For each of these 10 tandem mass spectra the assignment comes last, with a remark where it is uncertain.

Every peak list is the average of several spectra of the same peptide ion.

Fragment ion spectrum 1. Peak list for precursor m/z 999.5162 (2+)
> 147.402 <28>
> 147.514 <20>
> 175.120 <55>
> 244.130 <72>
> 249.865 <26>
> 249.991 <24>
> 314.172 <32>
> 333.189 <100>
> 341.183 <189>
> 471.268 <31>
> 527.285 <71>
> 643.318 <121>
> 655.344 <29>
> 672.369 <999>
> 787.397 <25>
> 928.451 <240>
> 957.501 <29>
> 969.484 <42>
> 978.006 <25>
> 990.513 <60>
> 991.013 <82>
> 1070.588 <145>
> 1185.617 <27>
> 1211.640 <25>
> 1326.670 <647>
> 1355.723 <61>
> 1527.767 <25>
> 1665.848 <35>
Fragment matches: y1 = 175.12, y3 = 333.19, b5 = 471.27, y10-NH3²⁺ = 527.29, b7 = 643.32, y6-NH3 = 655.34, y6 = 672.37, y7 = 787.40, b10 = 928.45, y9 = 957.50, precursor-H2O²⁺ = 990.51, precursor-NH3²⁺ = 991.01, y10 = 1070.59, y11 = 1185.62, b13 = 1211.64, b14 = 1326.67, y13 = 1355.72, y15 = 1527.77, b17 = 1665.85
Possible identities:
- VGTGRGDAVDIAVDPIEGTR | 0.90

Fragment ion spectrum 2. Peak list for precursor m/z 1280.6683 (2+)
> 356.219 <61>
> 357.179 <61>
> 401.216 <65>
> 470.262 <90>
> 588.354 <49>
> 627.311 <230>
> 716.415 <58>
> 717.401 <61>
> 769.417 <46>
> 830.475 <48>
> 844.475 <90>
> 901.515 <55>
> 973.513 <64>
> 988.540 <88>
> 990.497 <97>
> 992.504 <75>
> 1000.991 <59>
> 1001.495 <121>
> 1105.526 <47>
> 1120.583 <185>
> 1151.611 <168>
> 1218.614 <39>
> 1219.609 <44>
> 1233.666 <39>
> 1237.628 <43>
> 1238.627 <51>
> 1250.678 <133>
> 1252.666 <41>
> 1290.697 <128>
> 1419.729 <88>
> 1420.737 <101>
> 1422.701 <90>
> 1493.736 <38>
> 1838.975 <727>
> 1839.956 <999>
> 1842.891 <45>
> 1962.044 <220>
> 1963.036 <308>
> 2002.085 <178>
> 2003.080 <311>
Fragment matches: b12-NH3²⁺ = 627.31, y6 = 716.42, y8 = 844.48, y9 = 973.51, y10 = 1120.58, y11 = 1233.67, b12-H2O = 1252.67, y12 = 1290.70, y13 = 1419.73, y13 iso1 = 1420.74, y18 = 2003.08
Possible identities:
- VTGN[+0.9840]GKIIN[+0.9840]ELEGIFEGAGWNVIK | 0.90

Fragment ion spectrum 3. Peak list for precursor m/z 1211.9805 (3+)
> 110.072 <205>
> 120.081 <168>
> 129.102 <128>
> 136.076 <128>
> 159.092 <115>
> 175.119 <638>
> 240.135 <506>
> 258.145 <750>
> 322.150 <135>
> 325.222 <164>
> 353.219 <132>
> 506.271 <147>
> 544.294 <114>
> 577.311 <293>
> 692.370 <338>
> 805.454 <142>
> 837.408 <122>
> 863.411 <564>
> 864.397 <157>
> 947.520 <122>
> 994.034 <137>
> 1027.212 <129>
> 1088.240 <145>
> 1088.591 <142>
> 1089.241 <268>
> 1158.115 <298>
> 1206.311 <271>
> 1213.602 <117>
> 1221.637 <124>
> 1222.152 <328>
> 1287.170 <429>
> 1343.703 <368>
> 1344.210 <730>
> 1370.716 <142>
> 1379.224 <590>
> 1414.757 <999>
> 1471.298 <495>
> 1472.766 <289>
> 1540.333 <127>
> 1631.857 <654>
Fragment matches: imm(H) = 110.07, a2 = 129.10, y1 = 175.12, b3-H2O = 240.14, b3 = 258.15, PSH internal = 322.15, b4-H2O = 353.22, PSHLA internal = 506.27, y9²⁺ = 544.29, PSHLAA internal = 577.31, b7 = 692.37, b8 = 805.45, b10 = 947.52, y17²⁺ = 994.03, y20²⁺ = 1158.12, precursor-NH3³⁺ = 1206.31, y21-NH3²⁺ = 1213.60, y21²⁺ = 1222.15, y23²⁺ = 1344.21, y24-H2O²⁺ = 1370.72, y27²⁺ = 1540.33
Possible identities:
- VGTLPSHLAALMQTNIN[+0.9840]VQTLLTEAILTENRDR | 0.50
- VGTLPSHLAALMQTNINVQTLLTEAILTEN[+0.9840]RDR | 0.25
- VGTLPSHLAALMQTN[+0.9840]INVQTLLTEAILTENRDR | 0.15
These differ only in where the modification sits.

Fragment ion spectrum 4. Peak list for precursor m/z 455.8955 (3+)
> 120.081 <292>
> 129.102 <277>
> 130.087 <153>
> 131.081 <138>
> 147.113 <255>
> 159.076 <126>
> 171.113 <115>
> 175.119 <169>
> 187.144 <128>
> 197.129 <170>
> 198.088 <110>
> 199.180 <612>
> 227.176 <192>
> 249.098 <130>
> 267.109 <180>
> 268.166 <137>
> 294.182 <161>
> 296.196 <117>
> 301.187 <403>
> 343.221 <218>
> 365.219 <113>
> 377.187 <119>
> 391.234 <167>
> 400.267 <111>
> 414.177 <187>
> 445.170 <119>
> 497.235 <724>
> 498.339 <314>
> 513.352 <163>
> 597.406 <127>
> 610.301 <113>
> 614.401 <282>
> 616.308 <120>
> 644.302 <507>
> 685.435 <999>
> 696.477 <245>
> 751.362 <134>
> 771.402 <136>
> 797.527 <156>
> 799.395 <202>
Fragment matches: imm(F) = 120.08, y1-H2O = 129.10, y1-NH3 = 130.09, y1 = 147.11, b3-H2O = 268.17, y2 = 294.18, y3 = 365.22, y7 = 751.36
Possible identities:
- VSVPTMDAAEAFK | 0.90

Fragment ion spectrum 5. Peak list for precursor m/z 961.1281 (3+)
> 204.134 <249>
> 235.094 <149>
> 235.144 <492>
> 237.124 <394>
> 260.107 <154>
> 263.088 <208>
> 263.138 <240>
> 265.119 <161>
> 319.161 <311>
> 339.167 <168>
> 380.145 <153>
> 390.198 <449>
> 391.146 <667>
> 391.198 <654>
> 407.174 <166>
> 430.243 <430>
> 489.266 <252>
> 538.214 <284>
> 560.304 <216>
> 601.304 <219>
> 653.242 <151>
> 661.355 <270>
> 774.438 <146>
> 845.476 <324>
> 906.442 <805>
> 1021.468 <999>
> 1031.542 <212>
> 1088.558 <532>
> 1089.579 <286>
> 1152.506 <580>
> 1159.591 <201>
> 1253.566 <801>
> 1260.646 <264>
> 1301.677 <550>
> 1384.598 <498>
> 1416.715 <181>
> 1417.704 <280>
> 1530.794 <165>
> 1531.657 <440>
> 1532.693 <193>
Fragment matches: y2 = 204.13, a2 = 237.12, b2 = 265.12, y3 = 319.16, b3 = 380.15, y4 = 390.20, y5 = 489.27, b5 = 538.21, y6 = 560.30, b6 = 653.24, y7 = 661.36, y8 = 774.44, y9 = 845.48, y11 = 1031.54, y12 = 1088.56, y12 iso1 = 1089.58, y13 = 1159.59, y14 = 1260.65
Possible identities:
- TYDSADLN[+0.9840]GGNLQTGLTAGGEALTAVAN[+0.9840]GK | 0.85
- TYDSADLNGGN[+0.9840]LQTGLTAGGEALTAVAN[+0.9840]GK | 0.15
These differ only in where the modification sits.

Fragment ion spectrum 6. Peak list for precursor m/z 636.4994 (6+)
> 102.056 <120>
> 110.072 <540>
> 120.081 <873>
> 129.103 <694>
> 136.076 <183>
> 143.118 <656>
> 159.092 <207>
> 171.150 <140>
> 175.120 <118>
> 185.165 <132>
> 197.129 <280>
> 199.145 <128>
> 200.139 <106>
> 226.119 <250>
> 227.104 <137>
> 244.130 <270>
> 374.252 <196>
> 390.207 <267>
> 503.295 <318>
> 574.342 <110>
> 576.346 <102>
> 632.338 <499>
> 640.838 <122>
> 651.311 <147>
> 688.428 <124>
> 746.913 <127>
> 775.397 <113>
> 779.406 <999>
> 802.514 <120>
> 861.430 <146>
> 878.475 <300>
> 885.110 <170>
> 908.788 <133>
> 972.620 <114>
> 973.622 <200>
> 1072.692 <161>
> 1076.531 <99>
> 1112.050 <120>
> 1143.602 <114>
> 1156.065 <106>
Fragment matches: imm(E) = 102.06, imm(H) = 110.07, imm(F) = 120.08, y1-H2O = 129.10, imm(Y) = 136.08, a2 = 143.12, imm(W) = 159.09, PE internal = 227.10, DK internal = 244.13, y3 = 374.25, y6²⁺ = 390.21, y4 = 503.30, y5 = 632.34, b14²⁺ = 746.91, y6 = 779.41, y7 = 878.48, y19²⁺ = 1076.53, y20²⁺ = 1112.05
Possible identities:
- VAVDKPEVAGLYHLVAGGTTTWHDYAALVFEEARK | 0.60

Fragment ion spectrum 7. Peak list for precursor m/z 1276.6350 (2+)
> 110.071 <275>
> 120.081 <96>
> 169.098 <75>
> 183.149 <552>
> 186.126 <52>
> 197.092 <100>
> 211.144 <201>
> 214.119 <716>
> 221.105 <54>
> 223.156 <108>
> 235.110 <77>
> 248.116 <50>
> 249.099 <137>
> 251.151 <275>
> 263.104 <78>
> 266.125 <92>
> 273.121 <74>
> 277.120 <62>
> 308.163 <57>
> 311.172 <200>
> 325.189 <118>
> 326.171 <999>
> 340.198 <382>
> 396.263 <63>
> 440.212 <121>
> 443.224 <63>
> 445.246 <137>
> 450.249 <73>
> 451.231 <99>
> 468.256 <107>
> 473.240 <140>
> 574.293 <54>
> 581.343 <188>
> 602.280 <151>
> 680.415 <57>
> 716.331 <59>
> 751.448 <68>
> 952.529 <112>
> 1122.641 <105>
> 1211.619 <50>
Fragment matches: imm(H) = 110.07, imm(F) = 120.08, a2 = 186.13, b2-NH3 = 197.09, b2 = 214.12, SNA internal = 273.12, b3 = 311.17, NPI internal = 325.19, PID internal = 326.17, y3 = 340.20, NPID internal = 440.21, y4-H2O = 450.25, y4-NH3 = 451.23, y4 = 468.26, PIDF internal = 473.24, y5 = 581.34, PIDFE internal = 602.28, y6 = 680.42, y7 = 751.45, y9 = 952.53, y11 = 1122.64
Possible identities:
- VNPIDFEN[+0.9840]SEGNLGLSNAVLQHLA | 0.45
- VNPIDFENSEGN[+0.9840]LGLSNAVLQHLA | 0.45
These differ only in where the modification sits.

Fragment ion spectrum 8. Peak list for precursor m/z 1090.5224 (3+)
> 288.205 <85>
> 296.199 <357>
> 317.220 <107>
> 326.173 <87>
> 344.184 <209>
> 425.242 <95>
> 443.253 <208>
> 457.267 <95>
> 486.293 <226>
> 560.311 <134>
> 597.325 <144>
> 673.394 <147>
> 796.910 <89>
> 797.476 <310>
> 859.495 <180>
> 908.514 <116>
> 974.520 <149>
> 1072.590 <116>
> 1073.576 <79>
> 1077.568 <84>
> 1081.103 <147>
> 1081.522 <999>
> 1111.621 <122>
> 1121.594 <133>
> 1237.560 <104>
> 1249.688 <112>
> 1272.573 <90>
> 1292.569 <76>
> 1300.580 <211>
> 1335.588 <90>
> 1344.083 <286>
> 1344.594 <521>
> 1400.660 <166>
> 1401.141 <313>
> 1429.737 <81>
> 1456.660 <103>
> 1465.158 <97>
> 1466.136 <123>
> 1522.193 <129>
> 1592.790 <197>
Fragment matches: b3-H2O = 296.20, y3 = 317.22, PID internal = 326.17, TLE internal = 344.18, b4-H2O = 425.24, b4 = 443.25, TLEL internal = 457.27, y5 = 560.31, y6 = 673.39, y14²⁺ = 796.91, y8 = 859.50, y9 = 974.52, y10 = 1121.59, y11 = 1249.69
Possible identities:
- VTLELSGC[+57.0215]PIDANGFCPMDKFDSVLNEAVK | 0.90

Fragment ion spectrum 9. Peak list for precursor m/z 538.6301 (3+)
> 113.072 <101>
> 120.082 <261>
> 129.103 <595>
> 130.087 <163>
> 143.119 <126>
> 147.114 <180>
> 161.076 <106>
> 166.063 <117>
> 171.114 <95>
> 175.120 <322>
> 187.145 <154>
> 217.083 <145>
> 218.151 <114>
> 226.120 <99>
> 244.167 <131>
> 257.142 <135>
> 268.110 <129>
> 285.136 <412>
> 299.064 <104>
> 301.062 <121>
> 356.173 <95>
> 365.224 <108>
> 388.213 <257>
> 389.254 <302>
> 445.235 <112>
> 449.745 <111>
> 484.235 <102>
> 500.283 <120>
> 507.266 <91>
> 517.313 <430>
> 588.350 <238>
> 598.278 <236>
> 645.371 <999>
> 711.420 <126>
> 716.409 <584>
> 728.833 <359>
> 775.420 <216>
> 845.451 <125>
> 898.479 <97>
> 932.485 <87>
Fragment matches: imm(F) = 120.08, GL-CO internal = 143.12, GL internal = 171.11, y1 = 175.12, SE internal = 217.08, HF-CO internal = 257.14, HF internal = 285.14, y3 = 389.25, b8²⁺ = 449.75, y4-NH3 = 500.28, y4 = 517.31, y5 = 588.35, y6 = 645.37, y7 = 716.41, y8 = 845.45, b8 = 898.48, y9 = 932.49
Possible identities:
- VKHFGLSEAGAQTIR | 0.99

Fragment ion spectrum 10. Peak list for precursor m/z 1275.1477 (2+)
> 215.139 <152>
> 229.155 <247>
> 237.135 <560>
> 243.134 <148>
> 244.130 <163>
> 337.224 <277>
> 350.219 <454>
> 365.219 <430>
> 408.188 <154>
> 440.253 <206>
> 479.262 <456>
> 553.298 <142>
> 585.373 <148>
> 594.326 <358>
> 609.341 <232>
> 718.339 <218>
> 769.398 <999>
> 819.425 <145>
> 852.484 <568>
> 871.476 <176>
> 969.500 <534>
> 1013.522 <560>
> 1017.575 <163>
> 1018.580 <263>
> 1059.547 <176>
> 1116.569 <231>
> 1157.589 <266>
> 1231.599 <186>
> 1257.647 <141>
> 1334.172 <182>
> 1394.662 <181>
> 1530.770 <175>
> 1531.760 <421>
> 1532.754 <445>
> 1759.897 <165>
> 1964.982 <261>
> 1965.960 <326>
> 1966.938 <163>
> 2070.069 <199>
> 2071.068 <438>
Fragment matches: b2 = 237.14, b3 = 350.22, b4 = 479.26, y8 = 819.43, b9 = 1018.58, b21-H2O²⁺ = 1157.59, y14 = 1531.76, y14 iso1 = 1532.75, y16 = 1759.90, y19 = 2071.07
Possible identities:
- VHLEPTIN[+0.9840]LPLSN[+0.9840]NWGSINTEAK | 0.40
- VHLEPTINLPLSN[+0.9840]N[+0.9840]WGSINTEAK | 0.30
- VHLEPTIN[+0.9840]LPLSNN[+0.9840]WGSINTEAK | 0.20
These differ only in where the modification sits.

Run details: The sample was sourced from Escherichia coli. The spectra were recorded with HCD fragmentation.